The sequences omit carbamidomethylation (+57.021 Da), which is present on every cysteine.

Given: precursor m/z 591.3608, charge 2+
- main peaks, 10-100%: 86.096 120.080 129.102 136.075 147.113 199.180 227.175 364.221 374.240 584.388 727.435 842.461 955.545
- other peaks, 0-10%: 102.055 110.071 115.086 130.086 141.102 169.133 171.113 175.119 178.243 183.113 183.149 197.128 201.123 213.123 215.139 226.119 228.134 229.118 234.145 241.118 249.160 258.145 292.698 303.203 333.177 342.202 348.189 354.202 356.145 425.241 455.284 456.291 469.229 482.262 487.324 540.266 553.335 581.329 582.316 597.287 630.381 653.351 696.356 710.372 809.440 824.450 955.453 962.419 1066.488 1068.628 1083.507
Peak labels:
ion	m/z
y1 +R	175.12
y5	727.44
y5++	364.22
y6 +D	842.46
y7 +I	955.55
y8 +L	1068.63
b2 +IL	227.18
b4 +ID	455.28
y6-H2O	824.45
a2	199.18
internal ID-CO	201.12
internal ID	229.12
internal LID	342.20
immonium L/I	86.10
Potential peptides:
1. ILIDRLWPR (good)
Modified residues: none | Precursor error: -0.9 ppm | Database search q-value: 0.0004 | Residues whose order the peaks leave open: R5-P8

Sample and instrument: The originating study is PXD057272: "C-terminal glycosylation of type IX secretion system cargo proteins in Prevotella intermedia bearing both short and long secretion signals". Species: Prevotella intermedia ATCC 25611 = DSM 20706. Sample conditions: strain: ATCC 25611; medium: brain-heart infusion and tryptic soy broth with hemin, vitamin K and cysteine; time: 24 h growth. Protease for the digest: trypsin. Data were collected on Orbitrap Fusion Lumos.